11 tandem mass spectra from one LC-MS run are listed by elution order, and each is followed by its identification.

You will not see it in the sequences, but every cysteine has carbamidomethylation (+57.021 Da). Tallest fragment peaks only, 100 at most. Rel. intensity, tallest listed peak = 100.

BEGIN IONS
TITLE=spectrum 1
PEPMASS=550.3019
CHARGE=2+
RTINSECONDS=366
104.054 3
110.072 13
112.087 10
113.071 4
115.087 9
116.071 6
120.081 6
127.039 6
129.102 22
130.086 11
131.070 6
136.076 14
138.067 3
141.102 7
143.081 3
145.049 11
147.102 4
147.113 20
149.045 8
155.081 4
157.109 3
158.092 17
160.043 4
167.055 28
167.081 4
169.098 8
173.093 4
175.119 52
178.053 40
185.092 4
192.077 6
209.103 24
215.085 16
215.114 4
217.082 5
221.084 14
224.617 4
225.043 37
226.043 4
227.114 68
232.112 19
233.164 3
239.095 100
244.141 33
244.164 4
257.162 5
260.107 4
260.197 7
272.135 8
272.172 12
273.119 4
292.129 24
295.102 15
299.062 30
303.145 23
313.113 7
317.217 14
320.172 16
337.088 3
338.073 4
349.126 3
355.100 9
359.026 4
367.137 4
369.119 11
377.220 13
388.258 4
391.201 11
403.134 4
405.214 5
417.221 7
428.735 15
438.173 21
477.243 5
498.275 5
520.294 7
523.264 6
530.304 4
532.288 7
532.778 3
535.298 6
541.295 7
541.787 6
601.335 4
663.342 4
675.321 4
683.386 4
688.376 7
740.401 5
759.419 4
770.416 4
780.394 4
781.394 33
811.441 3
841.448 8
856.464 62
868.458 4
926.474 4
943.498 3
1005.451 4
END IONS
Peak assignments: 112.087 is imm(R-NH3), 157.109 is y1-H2O, 158.092 is y1-NH3, 175.119 is y1, 215.114 is y2-NH3, 227.114 is b2-NH3, 244.141 is b2, 272.135 is y3-NH3, 417.221 is y5, 428.735 is y10 2+, 498.275 is y11-NH3 2+, 530.304 is y6, 541.295 is p-H2O 2+, 541.787 is p-NH3 2+, 683.386 is b7, 688.376 is y8, 740.401 is b8, 811.441 is b9, 856.464 is y10, 868.458 is b10
Potential peptides:
  SRPASALGAGGR - 99%
Modifications: none
Calculated mass: 1098.5894 Da
Bond coverage: 8 of 11
Stretches of unproven order: S1-R2, P3-A4, S5-A6

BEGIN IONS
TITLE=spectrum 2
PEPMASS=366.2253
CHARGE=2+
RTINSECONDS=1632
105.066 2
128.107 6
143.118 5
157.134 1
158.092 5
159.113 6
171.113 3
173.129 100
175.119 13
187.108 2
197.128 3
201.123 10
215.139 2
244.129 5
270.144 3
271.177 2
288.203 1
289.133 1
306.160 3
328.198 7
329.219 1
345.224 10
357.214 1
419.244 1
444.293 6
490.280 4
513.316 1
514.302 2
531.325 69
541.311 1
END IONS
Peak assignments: 143.118 is internal-GL-CO, 158.092 is y1-NH3, 159.113 is internal-SV-CO, 171.113 is internal-GL, 173.129 is a2, 175.119 is y1, 187.108 is internal-SV, 201.123 is b2, 244.129 is internal-SVG, 270.144 is b3-H2O, 271.177 is y2-NH3, 288.203 is y2, 328.198 is y3-NH3, 345.224 is y3, 357.214 is internal-ISVG, 444.293 is y4, 513.316 is y5-H2O, 514.302 is y5-NH3, 531.325 is y5
Potential peptides:
  SISVGLR - 99%
Modifications: none
Calculated mass: 730.4337 Da
Bond coverage: 5 of 6
Stretches of unproven order: S1-I2

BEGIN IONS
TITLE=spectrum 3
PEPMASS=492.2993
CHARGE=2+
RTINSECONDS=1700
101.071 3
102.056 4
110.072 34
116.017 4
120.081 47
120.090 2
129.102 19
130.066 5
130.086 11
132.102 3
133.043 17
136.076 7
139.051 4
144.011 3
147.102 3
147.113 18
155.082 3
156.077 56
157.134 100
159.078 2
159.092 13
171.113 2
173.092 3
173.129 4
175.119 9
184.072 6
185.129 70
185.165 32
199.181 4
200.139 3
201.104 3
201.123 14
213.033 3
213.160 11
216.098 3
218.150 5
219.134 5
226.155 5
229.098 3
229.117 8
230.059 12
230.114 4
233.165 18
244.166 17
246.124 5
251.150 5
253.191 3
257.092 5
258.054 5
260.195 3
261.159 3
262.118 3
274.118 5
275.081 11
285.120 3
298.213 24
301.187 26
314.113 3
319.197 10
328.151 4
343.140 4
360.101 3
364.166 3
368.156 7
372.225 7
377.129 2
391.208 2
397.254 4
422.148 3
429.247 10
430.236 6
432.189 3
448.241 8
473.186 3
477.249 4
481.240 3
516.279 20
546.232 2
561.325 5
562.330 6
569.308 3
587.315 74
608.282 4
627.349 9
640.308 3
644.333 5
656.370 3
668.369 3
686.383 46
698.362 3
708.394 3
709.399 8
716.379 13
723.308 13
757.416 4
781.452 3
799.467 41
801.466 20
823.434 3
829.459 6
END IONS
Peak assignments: 129.102 is y1-H2O, 130.086 is y1-NH3, 147.113 is y1, 155.082 is internal-GP, 157.134 is a2, 171.113 is internal-VA, 185.129 is b2, 185.165 is internal-LV-CO, 213.160 is internal-LV, 216.098 is internal-ASG, 226.155 is y2-H2O, 244.166 is y2, 298.213 is b3, 301.187 is y3, 372.225 is y4, 429.247 is y5, 516.279 is y6, 569.308 is y7-H2O, 587.315 is y7, 668.369 is y8-H2O, 686.383 is y8, 781.452 is y9-H2O, 799.467 is y9
Potential peptides:
  AILVASGAGPK - 99%
Modifications: none
Calculated mass: 982.5811 Da
Bond coverage: 9 of 10
Stretches of unproven order: A1-I2
Further peaks fit a co-eluting peptide: CNFLETAK (2+, m/z 491.74): 218.150 is y2, 275.081 is b2, 319.197 is y3, 422.148 is b3, 448.241 is y4, 561.325 is y5, 708.394 is y6

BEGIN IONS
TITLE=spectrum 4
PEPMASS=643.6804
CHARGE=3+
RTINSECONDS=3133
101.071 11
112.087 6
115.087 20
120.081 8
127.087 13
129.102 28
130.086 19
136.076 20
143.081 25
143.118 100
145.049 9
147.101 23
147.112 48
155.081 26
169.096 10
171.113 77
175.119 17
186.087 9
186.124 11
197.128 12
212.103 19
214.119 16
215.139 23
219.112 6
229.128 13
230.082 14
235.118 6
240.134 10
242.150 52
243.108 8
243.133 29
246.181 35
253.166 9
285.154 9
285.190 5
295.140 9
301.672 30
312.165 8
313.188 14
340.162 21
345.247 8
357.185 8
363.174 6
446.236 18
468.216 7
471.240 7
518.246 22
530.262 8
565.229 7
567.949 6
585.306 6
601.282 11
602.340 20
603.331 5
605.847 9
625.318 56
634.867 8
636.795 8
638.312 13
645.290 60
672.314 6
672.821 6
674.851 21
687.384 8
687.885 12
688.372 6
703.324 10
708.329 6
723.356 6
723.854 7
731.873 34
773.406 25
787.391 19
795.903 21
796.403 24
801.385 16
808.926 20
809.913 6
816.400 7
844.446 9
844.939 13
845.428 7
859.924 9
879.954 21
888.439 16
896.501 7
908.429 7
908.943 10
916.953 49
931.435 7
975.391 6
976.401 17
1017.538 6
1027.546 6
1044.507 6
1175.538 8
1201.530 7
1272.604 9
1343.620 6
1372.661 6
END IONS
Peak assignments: 112.087 is imm(R-NH3), 129.102 is y1-H2O, 130.086 is y1-NH3, 136.076 is imm(Y), 143.118 is a2, 147.112 is y1, 171.113 is b2, 214.119 is internal-AAA, 240.134 is internal-APA, 242.150 is b3, 246.181 is y2, 285.190 is a4, 313.188 is b4, 345.247 is y3, 605.847 is y13 2+, 687.384 is y14 2+, 687.885 is y14 2+ isotope, 773.406 is y16 2+, 808.926 is y17 2+, 844.446 is y18 2+, 879.954 is y19 2+
Potential peptides:
  AVAAAGDYTGRPGSAPAAVVK - 90%
Modifications: none
Calculated mass: 1928.0116 Da
Bond coverage: 9 of 20
Stretches of unproven order: A1-V2, G6-D7, T9-A18

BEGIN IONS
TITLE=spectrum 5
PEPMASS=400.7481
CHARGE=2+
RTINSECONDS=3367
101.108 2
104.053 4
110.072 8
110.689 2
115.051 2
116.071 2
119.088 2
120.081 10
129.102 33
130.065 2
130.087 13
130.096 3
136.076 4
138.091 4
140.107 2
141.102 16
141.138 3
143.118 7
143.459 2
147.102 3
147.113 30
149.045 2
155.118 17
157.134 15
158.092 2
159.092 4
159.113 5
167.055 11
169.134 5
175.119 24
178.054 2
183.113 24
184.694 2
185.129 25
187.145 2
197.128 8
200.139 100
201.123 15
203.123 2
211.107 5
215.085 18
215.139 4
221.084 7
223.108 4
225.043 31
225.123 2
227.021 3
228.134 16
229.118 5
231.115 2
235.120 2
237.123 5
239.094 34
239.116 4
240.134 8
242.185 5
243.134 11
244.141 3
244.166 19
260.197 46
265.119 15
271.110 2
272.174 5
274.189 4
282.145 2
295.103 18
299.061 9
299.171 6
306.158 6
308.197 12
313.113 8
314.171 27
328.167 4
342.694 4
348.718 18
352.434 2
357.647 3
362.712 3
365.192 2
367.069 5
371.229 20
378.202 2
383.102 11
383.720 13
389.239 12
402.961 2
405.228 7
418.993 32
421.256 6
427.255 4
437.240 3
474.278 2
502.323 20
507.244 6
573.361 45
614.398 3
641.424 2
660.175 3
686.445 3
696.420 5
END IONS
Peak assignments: 101.108 is imm(K), 129.102 is y1-H2O, 130.087 is y1-NH3, 147.113 is y1, 200.139 is a2, 211.107 is b2-NH3, 228.134 is b2, 242.185 is y2-H2O, 260.197 is y2, 282.145 is b3-NH3, 299.171 is b3, 314.171 is internal-ALE, 371.229 is y3-H2O, 389.239 is y3, 427.255 is internal-LALE, 502.323 is y4, 573.361 is y5, 686.445 is y6
Potential peptides:
  NLALELK - 99%
Modifications: none
Calculated mass: 799.4804 Da
Bond coverage: 6 of 6
Stretches of unproven order: none

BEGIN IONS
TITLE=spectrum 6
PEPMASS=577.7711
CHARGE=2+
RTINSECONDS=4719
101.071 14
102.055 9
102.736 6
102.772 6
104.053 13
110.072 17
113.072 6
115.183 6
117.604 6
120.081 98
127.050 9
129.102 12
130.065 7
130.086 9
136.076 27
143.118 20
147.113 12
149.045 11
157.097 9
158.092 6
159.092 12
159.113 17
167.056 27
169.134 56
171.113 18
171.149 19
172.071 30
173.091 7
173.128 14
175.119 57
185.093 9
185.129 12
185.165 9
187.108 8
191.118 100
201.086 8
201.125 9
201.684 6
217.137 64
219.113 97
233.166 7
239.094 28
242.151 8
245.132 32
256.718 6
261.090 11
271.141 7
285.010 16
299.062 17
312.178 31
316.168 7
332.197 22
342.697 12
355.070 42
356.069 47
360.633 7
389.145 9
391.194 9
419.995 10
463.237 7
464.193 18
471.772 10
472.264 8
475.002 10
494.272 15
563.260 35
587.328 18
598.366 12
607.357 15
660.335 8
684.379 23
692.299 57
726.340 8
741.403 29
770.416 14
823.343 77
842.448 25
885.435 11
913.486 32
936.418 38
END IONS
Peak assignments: 102.055 is imm(E), 104.053 is imm(M), 120.081 is imm(F), 158.092 is y1-NH3, 175.119 is y1, 191.118 is a2, 219.113 is b2, 332.197 is b3, 463.237 is b4, 464.193 is y3, 563.260 is y4, 692.299 is y5, 823.343 is y6, 936.418 is y7
Potential peptides:
  AFLMEVCER - 99%
Modifications: only the fixed ones
Calculated mass: 1153.5260 Da
Bond coverage: 6 of 8
Stretches of unproven order: A1-F2, C7-E8

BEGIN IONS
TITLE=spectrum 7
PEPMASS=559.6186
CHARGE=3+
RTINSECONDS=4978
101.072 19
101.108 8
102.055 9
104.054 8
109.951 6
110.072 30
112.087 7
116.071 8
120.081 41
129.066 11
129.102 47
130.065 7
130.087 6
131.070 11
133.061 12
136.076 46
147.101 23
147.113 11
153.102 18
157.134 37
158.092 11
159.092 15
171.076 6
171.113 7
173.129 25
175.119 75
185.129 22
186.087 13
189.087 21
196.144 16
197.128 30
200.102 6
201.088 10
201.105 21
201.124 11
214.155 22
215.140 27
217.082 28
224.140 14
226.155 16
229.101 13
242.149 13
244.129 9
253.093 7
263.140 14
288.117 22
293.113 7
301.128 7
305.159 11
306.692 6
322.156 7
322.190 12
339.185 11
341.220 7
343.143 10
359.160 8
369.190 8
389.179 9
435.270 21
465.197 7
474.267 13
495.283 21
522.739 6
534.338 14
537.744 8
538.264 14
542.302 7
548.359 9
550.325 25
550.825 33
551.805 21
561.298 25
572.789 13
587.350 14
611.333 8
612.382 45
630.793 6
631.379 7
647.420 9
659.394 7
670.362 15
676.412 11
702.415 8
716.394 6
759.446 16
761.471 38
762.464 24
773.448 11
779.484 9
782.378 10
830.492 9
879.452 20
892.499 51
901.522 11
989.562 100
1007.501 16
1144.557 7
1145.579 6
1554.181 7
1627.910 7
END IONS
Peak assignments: 101.072 is imm(Q), 110.072 is imm(H), 112.087 is imm(R-NH3), 120.081 is imm(F), 136.076 is imm(Y), 157.134 is a2, 158.092 is y1-NH3, 175.119 is y1, 185.129 is b2, 214.155 is a3, 224.140 is b3-H2O, 242.149 is b3, 305.159 is y2-NH3, 322.190 is y2, 435.270 is y3, 548.359 is y4, 572.789 is y9 2+, 659.394 is y5-NH3, 676.412 is y5, 782.378 is y13 2+, 892.499 is y7, 1007.501 is y8, 1144.557 is y9
Potential peptides:
  LAGQYHDTDQLLFR - 99%
Modifications: none
Calculated mass: 1675.8318 Da
Bond coverage: 11 of 13
Stretches of unproven order: Q4-Y5, T8-D9

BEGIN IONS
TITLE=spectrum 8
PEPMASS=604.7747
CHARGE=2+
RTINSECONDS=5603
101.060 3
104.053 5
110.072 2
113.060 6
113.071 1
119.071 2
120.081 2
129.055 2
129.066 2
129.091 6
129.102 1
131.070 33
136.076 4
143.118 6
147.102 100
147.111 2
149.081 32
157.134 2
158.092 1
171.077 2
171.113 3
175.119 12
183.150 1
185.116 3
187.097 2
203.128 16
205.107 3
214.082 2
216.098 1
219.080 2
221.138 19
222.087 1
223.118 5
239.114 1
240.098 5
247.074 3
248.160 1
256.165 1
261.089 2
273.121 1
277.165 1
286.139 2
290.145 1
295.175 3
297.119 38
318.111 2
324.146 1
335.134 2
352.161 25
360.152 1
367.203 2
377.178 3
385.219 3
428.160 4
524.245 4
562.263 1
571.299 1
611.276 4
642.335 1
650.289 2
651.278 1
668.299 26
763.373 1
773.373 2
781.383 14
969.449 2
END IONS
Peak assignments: 104.053 is imm(M), 120.081 is imm(F), 158.092 is y1-NH3, 175.119 is y1, 222.087 is b2-H2O, 240.098 is b2, 273.121 is y2-NH3, 290.145 is y2, 297.119 is b3, 360.152 is y3-NH3, 377.178 is y3, 428.160 is b4, 524.245 is y4, 611.276 is y5, 650.289 is y6-H2O, 651.278 is y6-NH3, 668.299 is y6, 763.373 is y7-H2O, 781.383 is y7, 969.449 is y9
Potential peptides:
  (-17.03)-QQGMLGSFSDR - 99%
Modifications: cyclisation to pyroglutamate on the N-terminus
Calculated mass: 1207.5292 Da
Bond coverage: 9 of 10
Stretches of unproven order: Q1-Q2

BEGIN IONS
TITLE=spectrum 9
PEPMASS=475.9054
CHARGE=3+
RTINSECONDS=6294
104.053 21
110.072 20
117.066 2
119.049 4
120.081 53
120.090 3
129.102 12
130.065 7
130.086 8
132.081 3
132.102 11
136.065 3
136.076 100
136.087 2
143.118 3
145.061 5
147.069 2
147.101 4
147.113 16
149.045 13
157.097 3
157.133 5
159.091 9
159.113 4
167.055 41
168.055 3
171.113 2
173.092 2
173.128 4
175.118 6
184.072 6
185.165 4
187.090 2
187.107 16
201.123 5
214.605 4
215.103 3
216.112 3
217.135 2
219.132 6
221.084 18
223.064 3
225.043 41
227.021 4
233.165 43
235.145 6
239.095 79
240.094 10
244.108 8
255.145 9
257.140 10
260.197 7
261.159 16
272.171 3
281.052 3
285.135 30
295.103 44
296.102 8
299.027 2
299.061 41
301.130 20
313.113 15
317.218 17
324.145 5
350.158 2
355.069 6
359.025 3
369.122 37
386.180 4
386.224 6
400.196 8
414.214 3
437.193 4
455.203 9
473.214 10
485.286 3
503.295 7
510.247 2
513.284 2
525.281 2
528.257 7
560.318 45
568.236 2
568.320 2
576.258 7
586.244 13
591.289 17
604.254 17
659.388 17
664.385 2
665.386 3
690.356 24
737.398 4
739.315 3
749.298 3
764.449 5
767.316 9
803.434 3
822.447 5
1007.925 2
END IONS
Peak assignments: 104.053 is imm(M), 110.072 is imm(H), 120.081 is imm(F), 129.102 is y1-H2O, 130.086 is y1-NH3, 136.076 is imm(Y), 147.113 is y1, 159.091 is imm(W), 159.113 is y3 2+, 257.140 is a2, 260.197 is y2, 285.135 is b2, 301.130 is internal-GWG, 317.218 is y3, 386.180 is b3, 400.196 is internal-VGWG, 414.214 is internal-GWGI, 455.203 is b4-H2O, 473.214 is b4, 485.286 is y4-H2O, 503.295 is y4, 560.318 is y5, 576.258 is a5, 586.244 is b5-H2O, 604.254 is b5, 659.388 is y6, 767.316 is b6, 822.447 is y7
Potential peptides:
  HFTSMYVGWGIK - 99%
Modifications: none
Calculated mass: 1424.6911 Da
Bond coverage: 10 of 11
Stretches of unproven order: H1-F2

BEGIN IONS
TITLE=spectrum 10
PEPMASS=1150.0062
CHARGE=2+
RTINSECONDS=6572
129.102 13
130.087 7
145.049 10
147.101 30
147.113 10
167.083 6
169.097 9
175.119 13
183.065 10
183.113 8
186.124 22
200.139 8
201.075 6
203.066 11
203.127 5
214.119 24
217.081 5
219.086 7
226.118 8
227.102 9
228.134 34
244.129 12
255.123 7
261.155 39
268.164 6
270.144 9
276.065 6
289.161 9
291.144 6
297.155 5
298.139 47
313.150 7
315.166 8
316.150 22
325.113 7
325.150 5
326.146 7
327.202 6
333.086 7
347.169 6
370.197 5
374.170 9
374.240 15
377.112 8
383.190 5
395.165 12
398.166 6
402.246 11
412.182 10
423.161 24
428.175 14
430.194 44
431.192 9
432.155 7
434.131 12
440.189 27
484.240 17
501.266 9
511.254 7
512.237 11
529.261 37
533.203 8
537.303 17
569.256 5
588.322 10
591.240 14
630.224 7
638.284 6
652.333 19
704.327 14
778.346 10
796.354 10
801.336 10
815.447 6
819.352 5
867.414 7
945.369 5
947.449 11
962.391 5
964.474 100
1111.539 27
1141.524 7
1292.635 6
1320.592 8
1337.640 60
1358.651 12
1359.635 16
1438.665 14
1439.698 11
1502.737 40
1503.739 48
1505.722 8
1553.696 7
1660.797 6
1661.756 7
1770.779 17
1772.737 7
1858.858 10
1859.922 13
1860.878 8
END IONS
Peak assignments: 129.102 is y1-H2O, 130.087 is y1-NH3, 147.113 is y1, 186.124 is internal-NV-CO, 200.139 is internal-IN-CO, 203.066 is b2, 214.119 is internal-NV, 217.081 is internal-DT, 227.102 is internal-PE, 228.134 is internal-IN, 244.129 is y2-NH3, 261.155 is y2, 276.065 is internal-CD, 297.155 is internal-SIN-H2O, 298.139 is b3-H2O, 313.150 is internal-PSQ, 315.166 is internal-SIN, 316.150 is b3, 327.202 is internal-INV, 333.086 is internal-GCD, 374.170 is internal-PEF, 374.240 is y3, 377.112 is internal-CDT, 412.182 is b4-H2O, 428.175 is internal-PSQD, 430.194 is b4, 432.155 is internal-VGCD, 434.131 is internal-GCDT, 501.266 is a5, 511.254 is b5-H2O, 512.237 is b5-NH3, 529.261 is b5, 537.303 is y4, 569.256 is b6-NH3, 591.240 is internal-PSQDY, 652.333 is y5, 704.327 is internal-PSQDYI, 867.414 is y7, 945.369 is b9-NH3, 947.449 is y8-NH3, 962.391 is b9, 964.474 is y8, 1111.539 is y9, 1337.640 is y11, 1553.696 is y13, 1770.779 is y15
Potential peptides:
  DSINVGCDTPEFPSQDYINK - 90%
Modifications: only the fixed ones
Calculated mass: 2298.0110 Da
Bond coverage: 14 of 19
Stretches of unproven order: D1-S2, G6-C7, D8-T9, P10-E11, S14-Q15

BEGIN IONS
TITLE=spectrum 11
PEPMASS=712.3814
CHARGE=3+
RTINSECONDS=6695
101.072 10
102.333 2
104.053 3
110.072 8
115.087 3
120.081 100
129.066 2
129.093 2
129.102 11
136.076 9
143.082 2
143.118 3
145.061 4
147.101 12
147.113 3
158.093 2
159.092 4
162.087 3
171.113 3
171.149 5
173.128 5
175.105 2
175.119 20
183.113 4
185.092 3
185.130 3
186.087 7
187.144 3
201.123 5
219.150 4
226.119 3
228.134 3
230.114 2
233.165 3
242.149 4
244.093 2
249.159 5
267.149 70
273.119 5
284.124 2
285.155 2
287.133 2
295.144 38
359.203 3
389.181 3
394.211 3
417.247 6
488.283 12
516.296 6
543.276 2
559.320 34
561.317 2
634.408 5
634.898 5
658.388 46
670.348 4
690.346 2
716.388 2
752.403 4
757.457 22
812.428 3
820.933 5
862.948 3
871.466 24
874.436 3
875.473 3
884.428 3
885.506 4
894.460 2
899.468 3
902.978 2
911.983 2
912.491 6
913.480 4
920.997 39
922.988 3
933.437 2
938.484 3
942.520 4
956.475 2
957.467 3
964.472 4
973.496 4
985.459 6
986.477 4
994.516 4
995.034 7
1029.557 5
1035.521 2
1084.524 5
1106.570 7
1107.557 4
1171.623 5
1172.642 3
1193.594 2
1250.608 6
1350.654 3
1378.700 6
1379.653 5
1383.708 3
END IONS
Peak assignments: 101.072 is imm(Q), 115.087 is internal-AA-CO, 120.081 is imm(F), 143.082 is internal-AA, 143.118 is internal-VA-CO, 145.061 is internal-SG, 158.093 is y1-NH3, 171.113 is internal-VA, 173.128 is internal-VT-CO, 175.119 is y1, 183.113 is internal-VT-H2O, 185.130 is internal-AL, 186.087 is internal-GQ, 201.123 is internal-VT, 228.134 is internal-QV, 230.114 is internal-AAS, 242.149 is internal-VAA, 267.149 is a2, 273.119 is internal-SGQ, 284.124 is internal-PDA, 285.155 is internal-GQV, 287.133 is y2-NH3, 295.144 is b2, 359.203 is internal-TTR, 394.211 is b3, 417.247 is y3, 488.283 is y4, 559.320 is y5, 658.388 is y6, 752.403 is b6, 757.457 is y7, 812.428 is y16-NH3 2+, 820.933 is y16 2+, 862.948 is y17-NH3 2+, 871.466 is y17 2+, 885.506 is y8, 911.983 is y18-H2O 2+, 912.491 is y18-NH3 2+, 920.997 is y18 2+, 942.520 is y9, 964.472 is b8, 994.516 is y19 2+, 1029.557 is y10, 1035.521 is b9, 1106.570 is b10, 1171.623 is y12, 1193.594 is b11, 1250.608 is b12, 1378.700 is b13, 1383.708 is y14
Potential peptides:
  FFVTTRPDAASGQVVAALER - 99%
Modifications: none
Calculated mass: 2134.1171 Da
Bond coverage: 16 of 19
Stretches of unproven order: T5-R6, P7-D8, L18-E19

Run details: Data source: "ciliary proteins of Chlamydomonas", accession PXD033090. The sample was obtained from Chlamydomonas reinhardtii. Recorded for this sample: strain: 21gr (CC-1690, mt+); genotype: wild type; material: cilia. Proteins were proteolysed with trypsin. MS instrument: Q Exactive HF | fragmentation: HCD.